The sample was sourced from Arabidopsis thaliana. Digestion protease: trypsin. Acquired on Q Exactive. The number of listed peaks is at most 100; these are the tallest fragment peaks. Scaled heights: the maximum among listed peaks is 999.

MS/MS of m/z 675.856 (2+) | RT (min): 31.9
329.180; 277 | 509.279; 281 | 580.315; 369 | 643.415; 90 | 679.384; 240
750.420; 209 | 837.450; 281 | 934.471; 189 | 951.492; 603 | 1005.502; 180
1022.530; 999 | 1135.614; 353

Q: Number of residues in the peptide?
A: It has 13 residues.

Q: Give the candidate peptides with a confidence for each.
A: TNIANSAVATFNK [confident]

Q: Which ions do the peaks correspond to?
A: 509.279 = y4; 580.315 = y5; 679.384 = y6; 750.420 = y7; 837.450 = y8; 951.492 = y9; 1022.530 = y10; 1135.614 = y11; 329.180 = b3; 934.471 = y9-NH3; 1005.502 = y10-NH3

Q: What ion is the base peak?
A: m/z 1022.530 is assigned as y10, that is, the last 10 residues (ANSAVATFNK), charge 1+.

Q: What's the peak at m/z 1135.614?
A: The signal at m/z 1135.614 is annotated y11: the last 11 residues (IANSAVATFNK), charge 1+.

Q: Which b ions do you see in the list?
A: b3.